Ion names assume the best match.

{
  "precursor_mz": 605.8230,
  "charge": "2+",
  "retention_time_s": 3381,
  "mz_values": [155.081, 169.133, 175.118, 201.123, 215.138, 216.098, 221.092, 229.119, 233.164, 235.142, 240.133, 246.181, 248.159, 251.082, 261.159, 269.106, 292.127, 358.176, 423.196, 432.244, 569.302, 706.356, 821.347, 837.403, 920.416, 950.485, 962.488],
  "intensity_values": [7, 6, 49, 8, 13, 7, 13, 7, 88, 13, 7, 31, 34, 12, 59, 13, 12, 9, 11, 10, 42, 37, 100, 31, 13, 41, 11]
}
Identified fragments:
201.123  internal-EV-CO
229.119  internal-EV
233.164  a2
246.181  y2
261.159  b2
269.106  internal-MH
423.196  internal-HGEV
432.244  y4
569.302  y5
706.356  y6
837.403  y7
950.485  y8
Potential peptides:
1. FLIMHHGEVK: confident, 99%
Mods: none | Chemical formula: C56H87N15O13S | Calculated mass: 1209.6328 Da | Share of listed intensity explained: 55% | Backbone bonds with an ion: 6 of 9 | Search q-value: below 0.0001 | Source protein: Phosphoribosylformylglycinamidine synthase subunit PurL (purL, Q5LS98) | Location: 350-359 | Precursor neutral mass: 1209.631 Da | Residues whose order the peaks leave open: F1-L2, G7-E8, V9-K10

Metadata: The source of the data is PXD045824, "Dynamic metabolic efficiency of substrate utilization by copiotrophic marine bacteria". The study's record names Alteromonas macleodii and Ruegeria pomeroyi DSS-3. Recorded for this sample: strain: DSS-3; material: cells; medium: acetate. Protease: trypsin. Instrument of acquisition: Orbitrap Fusion.